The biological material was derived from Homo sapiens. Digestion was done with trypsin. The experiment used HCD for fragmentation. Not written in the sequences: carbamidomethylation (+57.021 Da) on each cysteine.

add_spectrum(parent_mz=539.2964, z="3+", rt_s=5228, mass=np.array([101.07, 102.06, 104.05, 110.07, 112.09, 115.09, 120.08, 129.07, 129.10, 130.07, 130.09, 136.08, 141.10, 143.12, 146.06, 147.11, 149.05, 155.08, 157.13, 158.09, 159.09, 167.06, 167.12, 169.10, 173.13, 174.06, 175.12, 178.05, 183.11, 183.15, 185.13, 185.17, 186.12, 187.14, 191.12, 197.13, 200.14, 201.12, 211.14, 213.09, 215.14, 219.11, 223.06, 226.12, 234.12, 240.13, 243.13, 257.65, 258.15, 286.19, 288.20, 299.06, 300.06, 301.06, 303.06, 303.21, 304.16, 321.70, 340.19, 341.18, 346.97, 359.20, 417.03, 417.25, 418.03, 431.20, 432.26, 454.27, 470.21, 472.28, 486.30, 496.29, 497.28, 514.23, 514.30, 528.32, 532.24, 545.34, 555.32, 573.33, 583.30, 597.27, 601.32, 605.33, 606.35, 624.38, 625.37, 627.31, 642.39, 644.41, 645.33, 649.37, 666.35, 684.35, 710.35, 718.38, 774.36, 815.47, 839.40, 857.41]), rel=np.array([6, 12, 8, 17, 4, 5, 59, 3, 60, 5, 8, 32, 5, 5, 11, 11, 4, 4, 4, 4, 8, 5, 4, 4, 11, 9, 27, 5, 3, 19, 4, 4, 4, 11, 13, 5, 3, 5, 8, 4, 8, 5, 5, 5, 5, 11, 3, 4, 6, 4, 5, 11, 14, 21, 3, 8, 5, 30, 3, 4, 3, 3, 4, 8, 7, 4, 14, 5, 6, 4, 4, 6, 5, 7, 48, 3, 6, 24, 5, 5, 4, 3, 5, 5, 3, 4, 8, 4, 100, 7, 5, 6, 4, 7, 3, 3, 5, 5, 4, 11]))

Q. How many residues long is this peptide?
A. Its length is 13 residues.

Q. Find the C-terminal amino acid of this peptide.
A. Lysine (K).

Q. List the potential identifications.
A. (+42.01)-MEKTLETVPLERK
Confidence: 0.99

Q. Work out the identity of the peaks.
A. imm. E at 102.06, imm. M at 104.05, imm. R-17 at 112.09, y1-18 at 129.10, y1-17 at 130.09, a1 at 146.06, y1 at 147.11, b1 at 174.06, y2-17 at 286.19, y2 at 303.21, y5^2 at 321.70, internal PLE at 340.19, internal EKT-18 at 341.18, internal EKT at 359.20, b3 at 431.20, y3 at 432.26, internal EKTL at 472.28, internal PLER at 496.29, b4-18 at 514.23, y4-17 at 528.32, b4 at 532.24, y4 at 545.34, y5-18 at 624.38, y5-17 at 625.37, b5-18 at 627.31, y5 at 642.39, b5 at 645.33, b7-18 at 857.41

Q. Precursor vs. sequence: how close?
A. With a calculated m/z of 539.2956, the error comes to +1.4 ppm.

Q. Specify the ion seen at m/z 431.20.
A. The signal at m/z 431.20 is annotated b3: the first 3 residues (MEK), charge 1+.